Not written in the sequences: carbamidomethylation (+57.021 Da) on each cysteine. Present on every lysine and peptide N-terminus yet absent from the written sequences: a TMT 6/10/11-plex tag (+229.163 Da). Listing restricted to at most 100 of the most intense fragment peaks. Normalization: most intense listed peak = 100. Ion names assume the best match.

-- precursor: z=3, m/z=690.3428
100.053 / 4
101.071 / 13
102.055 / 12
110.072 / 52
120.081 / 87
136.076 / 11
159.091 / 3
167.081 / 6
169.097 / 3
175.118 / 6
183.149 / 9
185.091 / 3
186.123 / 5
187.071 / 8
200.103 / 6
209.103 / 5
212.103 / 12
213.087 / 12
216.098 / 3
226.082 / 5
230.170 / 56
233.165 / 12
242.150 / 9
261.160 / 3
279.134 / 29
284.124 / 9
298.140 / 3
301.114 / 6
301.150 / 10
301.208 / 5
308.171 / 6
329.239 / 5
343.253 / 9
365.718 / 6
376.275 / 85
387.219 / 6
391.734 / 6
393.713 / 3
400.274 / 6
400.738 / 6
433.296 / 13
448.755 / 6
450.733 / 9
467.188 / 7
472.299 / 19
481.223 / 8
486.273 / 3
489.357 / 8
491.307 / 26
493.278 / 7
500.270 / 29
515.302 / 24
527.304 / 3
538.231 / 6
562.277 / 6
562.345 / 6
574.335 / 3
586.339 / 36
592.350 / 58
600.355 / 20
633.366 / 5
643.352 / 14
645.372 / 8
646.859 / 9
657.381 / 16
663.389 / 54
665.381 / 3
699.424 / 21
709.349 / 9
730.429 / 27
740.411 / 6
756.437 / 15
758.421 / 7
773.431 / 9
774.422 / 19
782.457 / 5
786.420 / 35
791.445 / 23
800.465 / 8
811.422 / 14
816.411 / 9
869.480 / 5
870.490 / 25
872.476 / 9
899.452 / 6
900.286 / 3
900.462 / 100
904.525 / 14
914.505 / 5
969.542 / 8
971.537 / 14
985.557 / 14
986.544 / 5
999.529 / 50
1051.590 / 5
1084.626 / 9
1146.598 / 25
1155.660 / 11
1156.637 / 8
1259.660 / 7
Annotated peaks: y3 +PNA (301.150), b1 +V (329.239), b2 +A (400.274), b3 +D (515.302), b4 +A (586.339), b5 +L (699.424), b6 +T (800.465), b7 +N (914.505), b8 +A (985.557), b9 +V (1084.626), b10 +A (1155.660), b11++ +H (646.859), b14++ +VDD (811.422), y2-NH3 (187.071), y3-NH3 (284.124), b6-H2O (782.457), immonium H (110.072), tag ion (230.170)
Putative peptide: VADALTNAVAHVDDM(+15.99)PNA [secure, 99%]
Mods: oxidation on M15 | Error: -1.6 ppm | Intensity explained: 20% | Bond coverage: 13 of 17 | Observed mass: 2068.007 Da

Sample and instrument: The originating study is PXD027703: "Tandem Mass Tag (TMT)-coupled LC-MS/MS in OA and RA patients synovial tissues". Species: Homo sapiens. Proteolytic enzyme: trypsin. Fragmentation was carried out by HCD, with Q Exactive as the instrument.